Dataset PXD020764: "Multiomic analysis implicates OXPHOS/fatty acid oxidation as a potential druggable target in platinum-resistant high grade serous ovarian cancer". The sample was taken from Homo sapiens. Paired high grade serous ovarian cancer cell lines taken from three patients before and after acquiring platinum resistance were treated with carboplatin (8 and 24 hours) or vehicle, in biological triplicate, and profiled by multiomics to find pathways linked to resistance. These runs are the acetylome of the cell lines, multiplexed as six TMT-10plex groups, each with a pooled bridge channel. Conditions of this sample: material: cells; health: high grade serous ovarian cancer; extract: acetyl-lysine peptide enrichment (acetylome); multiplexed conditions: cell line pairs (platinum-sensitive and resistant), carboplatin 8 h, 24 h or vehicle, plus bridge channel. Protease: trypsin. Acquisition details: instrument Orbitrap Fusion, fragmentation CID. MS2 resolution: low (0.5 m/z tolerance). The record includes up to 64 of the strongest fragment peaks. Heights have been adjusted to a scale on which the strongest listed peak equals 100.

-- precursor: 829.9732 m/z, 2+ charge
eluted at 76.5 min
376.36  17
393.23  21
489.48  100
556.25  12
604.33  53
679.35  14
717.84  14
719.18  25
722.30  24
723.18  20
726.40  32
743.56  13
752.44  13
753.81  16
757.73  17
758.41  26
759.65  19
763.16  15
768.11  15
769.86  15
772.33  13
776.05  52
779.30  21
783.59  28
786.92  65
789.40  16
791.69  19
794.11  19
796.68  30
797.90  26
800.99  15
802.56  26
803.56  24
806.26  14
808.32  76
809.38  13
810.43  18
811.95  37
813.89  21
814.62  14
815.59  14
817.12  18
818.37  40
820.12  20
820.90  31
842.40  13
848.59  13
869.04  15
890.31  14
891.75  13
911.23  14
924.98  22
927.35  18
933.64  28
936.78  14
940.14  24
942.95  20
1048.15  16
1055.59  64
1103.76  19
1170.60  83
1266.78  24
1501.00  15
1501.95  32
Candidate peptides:
1. (tmt)-YYK(ac)TIDDLK(tmt): 99%
Mods: a TMT 6/10/11-plex tag on the N-terminus, acetylation on K3 and a TMT 6/10/11-plex tag on K9; Chemical formula: C72[13C]8H125N13[15N]2O22; Calculated mass: 1657.9333 Da; Backbone bonds with an ion: 7 of 8; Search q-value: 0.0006; Source protein: Keratin, type I cytoskeletal 10 (KRT10, P13645); Observed mass: 1657.932 Da
Peak annotations: 376.36 is y(1) +K(tmt); 489.48 is y(2) +L; 604.33 is y(3) +D; 719.18 is y(4) +D; 933.64 is y(6) +TI; 1103.76 is y(7) +K(ac); 1266.78 is y(8) +Y; 393.23 is b(1) +(tmt)-Y; 556.25 is b(2) +Y; 726.40 is b(3) +K(ac); 1055.59 is b(6) +TID; 1170.60 is b(7) +D; 810.43 is b(4)-NH3; 820.90 is prec-H2O²⁺